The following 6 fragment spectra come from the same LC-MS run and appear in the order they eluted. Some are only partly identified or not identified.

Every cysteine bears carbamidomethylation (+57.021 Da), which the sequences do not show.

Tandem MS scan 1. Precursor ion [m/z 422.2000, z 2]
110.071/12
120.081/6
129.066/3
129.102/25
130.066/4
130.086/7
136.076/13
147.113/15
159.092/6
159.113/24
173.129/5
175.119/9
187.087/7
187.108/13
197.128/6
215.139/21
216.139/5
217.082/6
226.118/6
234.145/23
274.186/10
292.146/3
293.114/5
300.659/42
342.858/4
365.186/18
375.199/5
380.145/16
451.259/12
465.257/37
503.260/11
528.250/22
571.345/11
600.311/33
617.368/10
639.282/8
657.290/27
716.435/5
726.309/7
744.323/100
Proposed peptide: no peptide assigned

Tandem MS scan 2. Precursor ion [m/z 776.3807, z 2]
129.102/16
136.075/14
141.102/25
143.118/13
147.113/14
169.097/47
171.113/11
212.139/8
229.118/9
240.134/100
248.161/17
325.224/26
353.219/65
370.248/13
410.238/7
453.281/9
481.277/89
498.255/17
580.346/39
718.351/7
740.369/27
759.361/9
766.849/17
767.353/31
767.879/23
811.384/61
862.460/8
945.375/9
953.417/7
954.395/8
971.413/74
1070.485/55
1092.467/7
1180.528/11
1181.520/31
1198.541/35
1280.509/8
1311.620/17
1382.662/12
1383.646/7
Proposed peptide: unassigned

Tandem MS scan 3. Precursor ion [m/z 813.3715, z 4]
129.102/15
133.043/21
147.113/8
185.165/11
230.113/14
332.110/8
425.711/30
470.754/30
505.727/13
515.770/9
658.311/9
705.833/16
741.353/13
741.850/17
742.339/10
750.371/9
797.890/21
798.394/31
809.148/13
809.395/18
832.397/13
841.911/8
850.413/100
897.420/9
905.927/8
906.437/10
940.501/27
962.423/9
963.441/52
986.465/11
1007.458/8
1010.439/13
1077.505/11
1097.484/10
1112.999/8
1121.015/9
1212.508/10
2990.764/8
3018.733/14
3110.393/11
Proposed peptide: TEKPDQDRDPIDALSEDLDSCPSTTETSK, probability 90%
Peak identities: {"850.413": "y(8)+", "963.441": "b(17)++", "798.394": "b(14)++ iso1", "425.711": "y(8)++", "797.890": "b(14)++", "133.043": "Imm-C(cam)", "741.850": "b(13)++ iso1", "705.833": "b(12)++", "129.102": "y(1)-H2O+", "1010.439": "y(9)+", "741.353": "b(13)++", "832.397": "y(8)-H2O+", "505.727": "y(9)++", "1077.505": "b(19)++", "906.437": "b(16)++ iso1", "1097.484": "y(10)+", "1212.508": "y(11)+", "1121.015": "b(20)++", "897.420": "b(16)-NH3++", "1007.458": "y(27)+++", "332.110": "SED internal", "905.927": "b(16)++", "147.113": "y(1)+"}

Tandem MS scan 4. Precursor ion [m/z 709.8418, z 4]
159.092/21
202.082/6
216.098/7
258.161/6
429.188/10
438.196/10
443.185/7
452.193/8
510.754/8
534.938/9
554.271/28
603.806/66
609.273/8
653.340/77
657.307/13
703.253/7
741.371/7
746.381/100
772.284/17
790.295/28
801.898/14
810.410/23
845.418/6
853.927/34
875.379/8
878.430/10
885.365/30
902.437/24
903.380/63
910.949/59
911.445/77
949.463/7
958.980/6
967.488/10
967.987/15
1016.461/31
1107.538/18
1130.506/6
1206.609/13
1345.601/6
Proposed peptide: unassigned

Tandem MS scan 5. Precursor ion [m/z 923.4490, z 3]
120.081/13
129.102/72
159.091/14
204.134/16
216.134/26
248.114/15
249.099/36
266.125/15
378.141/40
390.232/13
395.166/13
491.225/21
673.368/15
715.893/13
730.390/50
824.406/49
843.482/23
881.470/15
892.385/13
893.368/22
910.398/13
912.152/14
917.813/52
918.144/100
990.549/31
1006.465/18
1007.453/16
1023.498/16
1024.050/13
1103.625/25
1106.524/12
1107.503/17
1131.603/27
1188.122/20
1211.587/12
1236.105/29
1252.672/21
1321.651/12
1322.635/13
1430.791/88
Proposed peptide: unidentified

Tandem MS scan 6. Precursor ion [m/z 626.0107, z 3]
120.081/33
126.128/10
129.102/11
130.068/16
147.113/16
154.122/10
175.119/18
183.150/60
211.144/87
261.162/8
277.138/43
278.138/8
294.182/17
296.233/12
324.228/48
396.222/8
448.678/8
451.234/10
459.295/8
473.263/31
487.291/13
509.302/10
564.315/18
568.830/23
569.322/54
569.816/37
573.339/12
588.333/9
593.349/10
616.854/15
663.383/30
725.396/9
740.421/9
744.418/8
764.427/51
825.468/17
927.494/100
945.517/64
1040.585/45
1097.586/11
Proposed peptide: no confident match

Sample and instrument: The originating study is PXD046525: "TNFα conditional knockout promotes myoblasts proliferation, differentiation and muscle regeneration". The sample originates from Mus musculus. Sample conditions: material: primary myoblasts; genotype: floxed control (Tnf flox); time: 2 days differentiation; extract: cytoplasmic protein fraction. Protein cleavage by trypsin. Mass spectrometer Orbitrap Exploris 480, fragmentation HCD.